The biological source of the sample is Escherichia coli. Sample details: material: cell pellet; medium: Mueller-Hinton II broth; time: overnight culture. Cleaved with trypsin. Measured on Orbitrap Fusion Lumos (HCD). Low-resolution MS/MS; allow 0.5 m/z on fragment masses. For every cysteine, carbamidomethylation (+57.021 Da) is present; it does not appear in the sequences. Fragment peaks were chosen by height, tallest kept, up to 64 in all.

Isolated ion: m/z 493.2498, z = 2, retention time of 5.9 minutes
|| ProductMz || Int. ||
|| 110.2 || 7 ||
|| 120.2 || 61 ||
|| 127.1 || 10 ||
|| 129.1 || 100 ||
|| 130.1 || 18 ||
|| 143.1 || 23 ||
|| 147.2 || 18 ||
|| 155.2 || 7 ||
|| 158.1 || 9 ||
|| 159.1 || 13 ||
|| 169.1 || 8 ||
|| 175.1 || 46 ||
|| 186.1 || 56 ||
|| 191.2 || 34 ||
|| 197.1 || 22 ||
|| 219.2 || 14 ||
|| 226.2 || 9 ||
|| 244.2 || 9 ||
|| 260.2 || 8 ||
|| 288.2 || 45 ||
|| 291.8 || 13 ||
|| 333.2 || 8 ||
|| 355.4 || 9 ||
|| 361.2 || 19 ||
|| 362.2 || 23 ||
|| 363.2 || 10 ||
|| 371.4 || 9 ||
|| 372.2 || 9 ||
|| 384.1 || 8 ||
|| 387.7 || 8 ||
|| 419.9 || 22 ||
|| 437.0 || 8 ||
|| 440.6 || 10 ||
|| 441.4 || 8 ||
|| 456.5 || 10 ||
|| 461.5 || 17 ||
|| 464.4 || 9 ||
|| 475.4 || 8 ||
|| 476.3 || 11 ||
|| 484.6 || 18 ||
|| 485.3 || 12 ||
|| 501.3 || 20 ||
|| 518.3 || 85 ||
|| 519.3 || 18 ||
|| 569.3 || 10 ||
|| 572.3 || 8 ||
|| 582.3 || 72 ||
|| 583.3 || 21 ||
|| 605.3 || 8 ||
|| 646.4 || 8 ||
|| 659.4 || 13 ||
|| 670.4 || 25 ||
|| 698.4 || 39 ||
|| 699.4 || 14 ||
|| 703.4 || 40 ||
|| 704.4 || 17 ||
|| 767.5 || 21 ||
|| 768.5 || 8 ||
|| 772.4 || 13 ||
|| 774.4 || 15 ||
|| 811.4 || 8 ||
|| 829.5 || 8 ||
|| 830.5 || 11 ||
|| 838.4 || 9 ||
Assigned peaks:
175.1 → y1
485.3 → y3
582.3 → y4
291.8 → y4++
767.5 → y6
384.1 → y6++
838.4 → y7
419.9 → y7++
219.2 → b2
501.3 → b5
811.4 → b7
158.1 → y1-NH3
191.2 → a2
484.6 → prec-H2O++
583.3 → y4 isotope
768.5 → y6 isotope
Peptide call: FAGKPM[Oxidation]YR
Probability correct: 0.99
Runners-up: none close
Mods: oxidation on M6
Formula: C45H68N12O11S
Monoisotopic mass: 984.4851 Da
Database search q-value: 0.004
Species: Escherichia coli
Residues whose order the peaks leave open: G3-K4, M6-Y7